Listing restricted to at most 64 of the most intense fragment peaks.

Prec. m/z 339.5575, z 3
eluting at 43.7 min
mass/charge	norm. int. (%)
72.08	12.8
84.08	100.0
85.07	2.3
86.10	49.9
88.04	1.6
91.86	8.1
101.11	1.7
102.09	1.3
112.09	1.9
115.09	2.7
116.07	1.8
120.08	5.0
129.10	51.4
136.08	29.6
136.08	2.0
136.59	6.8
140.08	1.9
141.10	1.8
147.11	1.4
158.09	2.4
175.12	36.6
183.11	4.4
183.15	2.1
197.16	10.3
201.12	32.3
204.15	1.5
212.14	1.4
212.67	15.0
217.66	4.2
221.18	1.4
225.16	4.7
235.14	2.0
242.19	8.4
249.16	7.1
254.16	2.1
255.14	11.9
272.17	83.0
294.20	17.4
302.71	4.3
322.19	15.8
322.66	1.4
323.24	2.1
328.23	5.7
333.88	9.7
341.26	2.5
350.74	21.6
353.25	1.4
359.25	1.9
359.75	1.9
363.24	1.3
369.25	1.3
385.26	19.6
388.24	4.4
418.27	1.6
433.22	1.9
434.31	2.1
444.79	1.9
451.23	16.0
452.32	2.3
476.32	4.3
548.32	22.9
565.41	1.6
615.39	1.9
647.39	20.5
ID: KIKVYLPR
Probability correct: 99%
Modified residues: none
Theoretical neutral mass: 1015.6542 Da
Share of listed intensity explained: 62%
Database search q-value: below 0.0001
Source protein: Ovalbumin (SERPINB14, P01012)
Residues: 278-285
Species: Gallus gallus
Order taken from the database: none
Peaks accounted for:
  72.08 Imm-V
  84.08 Imm-K-NH3
  86.10 Imm-L/I
  101.11 a1
  112.09 Imm-R-NH3
  136.08 Imm-Y
  136.59 y2++
  158.09 y1-NH3
  175.12 y1
  225.16 b2-NH3
  242.19 b2
  254.16 y2-H2O
  255.14 y2-NH3
  272.17 y2
  333.88 prec-NH3+++
  341.26 internal-IKV
  353.25 b3-NH3
  385.26 y3
  388.24 y6++
  444.79 y7++
  452.32 b4-NH3
  548.32 y4
  615.39 b5-NH3
  647.39 y5

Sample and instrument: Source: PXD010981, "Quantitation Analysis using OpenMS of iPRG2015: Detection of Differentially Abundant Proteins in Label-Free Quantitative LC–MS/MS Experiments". The sample comes from Saccharomyces cerevisiae. Yeast tryptic digest (200 ng) spiked with six protein digests; reduced, iodoacetamide-alkylated, trypsin digested; 110 min C18 nanoLC gradient on Easy-nLC 1000; Q Exactive DDA top-10 HCD, profile mode. Experimental condition: strain: S288c (ATCC 204508); material: tryptic digest of whole cells with spiked-in protein digests; spike-in mixture: sample 1. Protein cleavage by trypsin. Instrument: Q Exactive; fragmentation: HCD.